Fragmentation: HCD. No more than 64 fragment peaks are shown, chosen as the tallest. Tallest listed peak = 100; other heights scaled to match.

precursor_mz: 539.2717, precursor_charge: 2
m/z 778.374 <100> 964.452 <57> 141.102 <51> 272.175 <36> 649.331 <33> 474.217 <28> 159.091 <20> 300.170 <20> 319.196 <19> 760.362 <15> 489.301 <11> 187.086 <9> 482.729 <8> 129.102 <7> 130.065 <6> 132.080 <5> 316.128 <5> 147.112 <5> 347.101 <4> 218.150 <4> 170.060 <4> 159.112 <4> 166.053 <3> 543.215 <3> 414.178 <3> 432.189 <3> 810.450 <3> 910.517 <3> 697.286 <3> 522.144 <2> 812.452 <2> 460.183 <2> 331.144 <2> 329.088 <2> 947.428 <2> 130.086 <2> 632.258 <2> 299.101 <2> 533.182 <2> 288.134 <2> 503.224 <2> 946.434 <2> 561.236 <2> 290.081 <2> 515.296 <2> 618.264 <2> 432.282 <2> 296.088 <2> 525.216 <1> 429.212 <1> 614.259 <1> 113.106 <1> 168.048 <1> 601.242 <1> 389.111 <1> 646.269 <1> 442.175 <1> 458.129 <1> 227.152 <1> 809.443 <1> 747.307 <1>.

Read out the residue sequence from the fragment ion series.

Precursor neutral mass is 1076.529 Da (m/z 539.2717, charge state 2+).

y ions: C-terminus first, starting mass water plus a proton (19.018):
y1 147.112: +128.094 = K
y2 218.150: +71.038 = A
y3 319.196: +101.046 = T
y4 432.282: +113.086 = L/I
y5 489.301: +57.019 = G
y6 649.331: +160.030 = C(+57.02)
y7 778.374: +129.043 = E
y8 964.452: +186.078 = W
MH+ - last y ion: 113.08 = L/I

b series | from N-terminus | start H+ (1.007):
b2 300.170: +299.163 = perhaps L/I + W (order unknown)
b3 429.212: +129.042 = E
b5 646.269: +217.057 = perhaps C(+57.02) + G (order unknown)

Matched peptide: IWEC(+57.02)GITAK. Calculated mass: 1076.532 Da. The steps do not tell L from I, so the letters chosen there are not shown by the ladders.

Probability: 0.99
Identified fragments:
mz,ion
129.102,y1-H2O
130.086,y1-NH3
147.112,y1
159.091,imm(W)
218.150,y2
272.175,a2
288.134,int(WE-CO)
290.081,int(EC(+57.02))
300.170,b2
316.128,int(WE)
319.196,y3
329.088,int(EC(+57.02)G-H2O)
331.144,int(C(+57.02)GI)
347.101,int(EC(+57.02)G)
429.212,b3
432.189,int(C(+57.02)GIT)
432.282,y4
460.183,int(EC(+57.02)GI)
474.217,y8-NH3++
482.729,y8++
489.301,y5
533.182,int(WEC(+57.02)G)
618.264,a5
646.269,b5
649.331,y6
760.362,y7-H2O
778.374,y7
946.434,y8-H2O
947.428,y8-NH3
964.452,y8